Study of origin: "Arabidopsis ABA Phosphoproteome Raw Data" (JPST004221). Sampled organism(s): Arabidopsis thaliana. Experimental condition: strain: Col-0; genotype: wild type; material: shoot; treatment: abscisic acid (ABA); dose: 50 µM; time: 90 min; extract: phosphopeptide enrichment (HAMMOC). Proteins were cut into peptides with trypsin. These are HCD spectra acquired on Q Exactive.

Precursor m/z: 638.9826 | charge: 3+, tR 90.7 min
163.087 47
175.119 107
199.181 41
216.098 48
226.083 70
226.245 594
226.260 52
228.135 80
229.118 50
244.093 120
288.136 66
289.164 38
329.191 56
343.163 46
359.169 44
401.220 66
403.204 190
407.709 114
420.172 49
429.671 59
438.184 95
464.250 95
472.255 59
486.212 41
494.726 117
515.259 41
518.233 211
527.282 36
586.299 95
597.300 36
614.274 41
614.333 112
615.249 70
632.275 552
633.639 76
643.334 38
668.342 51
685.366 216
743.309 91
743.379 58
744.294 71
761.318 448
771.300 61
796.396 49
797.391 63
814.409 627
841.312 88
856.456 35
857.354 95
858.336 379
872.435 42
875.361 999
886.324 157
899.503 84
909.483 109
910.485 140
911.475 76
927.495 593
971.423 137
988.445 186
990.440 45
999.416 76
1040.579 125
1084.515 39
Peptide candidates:
- APW[Trp->Kynurenin]LNVEIINENDNNR | 0.85
Elemental formula: C81H127N25O29
Calculated monoisotopic mass: 1913.9232 Da
Precursor mass error: +1.5 ppm
Bonds covered: 13 of 15
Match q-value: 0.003
Precursor neutral mass: 1913.926 Da
Order not fixed by the main ion series: A1-W3
Assigned peaks:
* 175.119 = y1
* 289.164 = y2
* 403.204 = y3
* 518.233 = y4
* 632.275 = y5
* 761.318 = y6
* 875.361 = y7
* 438.184 = y7++
* 988.445 = y8
* 494.726 = y8++
* 359.169 = b3
* 472.255 = b4
* 586.299 = b5
* 685.366 = b6
* 814.409 = b7
* 927.495 = b8
* 1040.579 = b9
* 615.249 = y5-NH3
* 743.309 = y6-H2O
* 744.294 = y6-NH3
* 857.354 = y7-H2O
* 858.336 = y7-NH3
* 429.671 = y7-NH3++
* 971.423 = y8-NH3
* 486.212 = y8-NH3++
* 668.342 = b6-NH3
* 796.396 = b7-H2O
* 797.391 = b7-NH3
* 909.483 = b8-H2O
* 899.503 = a8
* 216.098 = int(NE-CO)
* 226.083 = int(NE-H2O)
* 228.135 = int(LN)
* 229.118 = int(VE)
* 244.093 = int(NE)
* 288.136 = int(PW[Trp->Kynurenin])
* 343.163 = int(NVE)
* 401.220 = int(PW[Trp->Kynurenin]L)
* 515.259 = int(PW[Trp->Kynurenin]LN)
* 614.333 = int(PW[Trp->Kynurenin]LNV)